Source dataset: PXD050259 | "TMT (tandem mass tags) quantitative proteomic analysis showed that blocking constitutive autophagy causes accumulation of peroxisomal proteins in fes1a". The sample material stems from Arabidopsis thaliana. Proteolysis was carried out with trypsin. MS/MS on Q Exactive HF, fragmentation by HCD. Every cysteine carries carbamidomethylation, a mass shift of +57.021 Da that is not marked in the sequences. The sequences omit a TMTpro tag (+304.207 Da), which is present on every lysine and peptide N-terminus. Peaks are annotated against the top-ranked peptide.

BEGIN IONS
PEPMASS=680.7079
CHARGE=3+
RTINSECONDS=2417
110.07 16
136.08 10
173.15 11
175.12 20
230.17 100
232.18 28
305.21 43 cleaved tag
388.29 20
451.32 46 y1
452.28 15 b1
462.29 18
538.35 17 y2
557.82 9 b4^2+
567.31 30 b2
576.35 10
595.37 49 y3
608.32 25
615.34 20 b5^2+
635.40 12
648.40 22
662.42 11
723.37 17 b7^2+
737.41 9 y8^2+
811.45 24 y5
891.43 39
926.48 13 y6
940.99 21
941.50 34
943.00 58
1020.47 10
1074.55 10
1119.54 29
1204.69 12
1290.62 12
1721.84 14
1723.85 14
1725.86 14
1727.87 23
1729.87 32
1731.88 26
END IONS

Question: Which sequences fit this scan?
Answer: FDKDDTDGSK, 0.99

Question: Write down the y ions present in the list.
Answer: y1, y2, y3, y5, y6 and y8.